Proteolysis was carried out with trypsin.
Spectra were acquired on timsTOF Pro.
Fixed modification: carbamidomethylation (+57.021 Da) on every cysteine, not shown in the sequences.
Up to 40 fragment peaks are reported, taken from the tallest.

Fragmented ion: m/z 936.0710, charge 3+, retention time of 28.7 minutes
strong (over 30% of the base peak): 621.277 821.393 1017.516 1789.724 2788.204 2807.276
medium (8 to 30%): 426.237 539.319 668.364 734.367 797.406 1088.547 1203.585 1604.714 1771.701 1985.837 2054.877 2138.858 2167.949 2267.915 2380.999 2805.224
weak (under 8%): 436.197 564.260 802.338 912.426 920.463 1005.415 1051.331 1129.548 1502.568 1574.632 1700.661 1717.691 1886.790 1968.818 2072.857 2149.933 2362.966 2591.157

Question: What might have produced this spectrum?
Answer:
1. TNPLLEEDNSCDNTDAPVSIGQCTR | 0.90

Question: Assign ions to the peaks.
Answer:
426.24	b4
436.20	y3
539.32	b5
564.26	y4
621.28	y5
668.36	b6
734.37	y6
797.41	b7
821.39	y7
912.43	b8
920.46	y8
1005.42	y18++
1017.52	y9
1088.55	y10
1203.59	y11
1700.66	b15-H2O
1771.70	b16-H2O
1789.72	b16
1886.79	b17
1968.82	b18-NH3
1985.84	b18
2054.88	b19-H2O
2072.86	b19
2138.86	y19
2167.95	b20-H2O
2267.92	y20
2362.97	y21-H2O
2381.00	y21
2591.16	y23

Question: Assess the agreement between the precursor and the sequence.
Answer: The calculated m/z equals 936.0800; accordingly, the error equals -9.6 ppm.

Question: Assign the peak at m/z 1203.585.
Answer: m/z 1203.585 corresponds to y11, i.e. the last 11 residues (DAPVSIGQCTR), charge 1+.